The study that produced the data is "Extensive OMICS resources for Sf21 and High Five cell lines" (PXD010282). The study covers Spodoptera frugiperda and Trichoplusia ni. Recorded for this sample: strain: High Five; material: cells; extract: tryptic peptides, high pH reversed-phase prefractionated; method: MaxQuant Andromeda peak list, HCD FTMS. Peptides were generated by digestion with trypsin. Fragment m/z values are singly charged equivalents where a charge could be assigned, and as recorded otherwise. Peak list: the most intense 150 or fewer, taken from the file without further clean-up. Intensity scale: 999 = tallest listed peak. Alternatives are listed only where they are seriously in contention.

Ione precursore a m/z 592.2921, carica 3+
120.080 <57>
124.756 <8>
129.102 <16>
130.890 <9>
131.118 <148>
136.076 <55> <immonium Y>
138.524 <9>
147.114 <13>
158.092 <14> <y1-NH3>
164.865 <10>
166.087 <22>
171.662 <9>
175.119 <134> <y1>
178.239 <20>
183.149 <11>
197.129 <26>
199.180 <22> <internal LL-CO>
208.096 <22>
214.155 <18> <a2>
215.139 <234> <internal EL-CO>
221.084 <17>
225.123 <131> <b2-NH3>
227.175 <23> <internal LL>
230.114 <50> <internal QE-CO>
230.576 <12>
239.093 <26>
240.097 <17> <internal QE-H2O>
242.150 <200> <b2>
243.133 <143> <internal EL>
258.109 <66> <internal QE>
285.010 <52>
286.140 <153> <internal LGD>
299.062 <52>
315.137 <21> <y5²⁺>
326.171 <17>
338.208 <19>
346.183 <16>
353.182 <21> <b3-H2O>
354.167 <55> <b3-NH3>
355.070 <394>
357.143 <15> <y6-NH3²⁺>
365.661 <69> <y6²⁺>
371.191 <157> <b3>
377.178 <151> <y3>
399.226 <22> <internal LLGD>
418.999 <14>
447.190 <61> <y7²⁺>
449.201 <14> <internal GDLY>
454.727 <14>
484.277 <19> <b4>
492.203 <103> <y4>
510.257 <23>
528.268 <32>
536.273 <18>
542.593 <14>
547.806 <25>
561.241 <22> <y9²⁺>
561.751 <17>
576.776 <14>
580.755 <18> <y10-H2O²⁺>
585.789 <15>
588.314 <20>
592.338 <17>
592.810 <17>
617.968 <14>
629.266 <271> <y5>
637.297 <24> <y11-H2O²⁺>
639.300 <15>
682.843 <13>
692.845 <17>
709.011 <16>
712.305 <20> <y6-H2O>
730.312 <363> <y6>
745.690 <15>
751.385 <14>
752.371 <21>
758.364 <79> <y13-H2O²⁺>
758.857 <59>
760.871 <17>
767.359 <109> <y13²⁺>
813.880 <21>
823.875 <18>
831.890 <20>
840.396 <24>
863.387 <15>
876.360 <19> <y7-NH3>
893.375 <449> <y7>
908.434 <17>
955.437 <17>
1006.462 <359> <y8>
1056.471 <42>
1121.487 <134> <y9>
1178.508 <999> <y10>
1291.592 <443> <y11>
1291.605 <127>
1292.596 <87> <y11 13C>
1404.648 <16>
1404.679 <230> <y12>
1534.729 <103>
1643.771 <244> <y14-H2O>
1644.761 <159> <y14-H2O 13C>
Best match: IQELLGDLYTHDSDR (almost certain)
PTMs: none | Bond coverage: 12 of 14 | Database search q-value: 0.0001 | Protein's organism: Trichoplusia ni | Precursor neutral mass: 1773.854 Da